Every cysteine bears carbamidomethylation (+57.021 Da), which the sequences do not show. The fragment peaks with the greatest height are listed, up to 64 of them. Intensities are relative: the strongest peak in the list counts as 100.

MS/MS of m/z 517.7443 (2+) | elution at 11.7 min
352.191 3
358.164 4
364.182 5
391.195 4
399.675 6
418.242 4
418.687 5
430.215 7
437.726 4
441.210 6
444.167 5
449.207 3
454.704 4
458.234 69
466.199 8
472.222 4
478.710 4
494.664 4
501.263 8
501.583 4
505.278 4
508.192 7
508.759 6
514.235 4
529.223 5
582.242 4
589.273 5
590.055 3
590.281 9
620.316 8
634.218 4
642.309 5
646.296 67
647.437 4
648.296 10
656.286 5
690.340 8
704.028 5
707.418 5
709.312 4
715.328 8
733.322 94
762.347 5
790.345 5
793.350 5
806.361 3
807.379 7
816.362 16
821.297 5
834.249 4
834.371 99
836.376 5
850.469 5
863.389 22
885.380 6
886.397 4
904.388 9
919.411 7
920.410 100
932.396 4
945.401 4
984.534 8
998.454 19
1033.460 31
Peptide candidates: {"LSTSGMPADR": "99%"}
Modifications: none
Formula: C41H71N13O16S
Cleavages seen: 5 of 9
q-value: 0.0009
Taxon: Periconia digitata
Measured neutral mass: 1033.474 Da
Matched peaks:
352.191 3 unknown
358.164 4 y_7-H2O 2+
364.182 5 unknown
391.195 4 unknown
399.675 6 unknown
418.242 4 unknown
418.687 5 unknown
430.215 7 unknown
437.726 4 unknown
441.210 6 y_4-NH3
444.167 5 unknown
449.207 3 unknown
454.704 4 unknown
458.234 69 y_4
466.199 8 unknown
472.222 4 unknown
478.710 4 unknown
494.664 4 unknown
501.263 8 unknown
501.583 4 unknown
505.278 4 unknown
508.192 7 unknown
508.759 6 unknown
514.235 4 unknown
529.223 5 unknown
582.242 4 unknown
589.273 5 y_5
590.055 3 unknown
590.281 9 unknown
620.316 8 unknown
634.218 4 unknown
642.309 5 unknown
646.296 67 y_6
647.437 4 unknown
648.296 10 unknown
656.286 5 unknown
690.340 8 unknown
704.028 5 unknown
707.418 5 unknown
709.312 4 unknown
715.328 8 unknown
733.322 94 y_7
762.347 5 unknown
790.345 5 unknown
793.350 5 unknown
806.361 3 unknown
807.379 7 unknown
816.362 16 y_8-H2O
821.297 5 unknown
834.249 4 unknown
834.371 99 y_8
836.376 5 unknown
850.469 5 unknown
863.389 22 unknown
885.380 6 unknown
886.397 4 unknown
904.388 9 y_9-NH3
919.411 7 unknown
920.410 100 unknown
932.396 4 unknown
945.401 4 unknown
984.534 8 unknown
998.454 19 unknown
1033.460 31 unknown

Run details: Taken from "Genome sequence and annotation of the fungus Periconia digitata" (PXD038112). The sample originates from Periconia digitata. Protease used: trypsin. The instrument in this experiment was timsTOF Pro.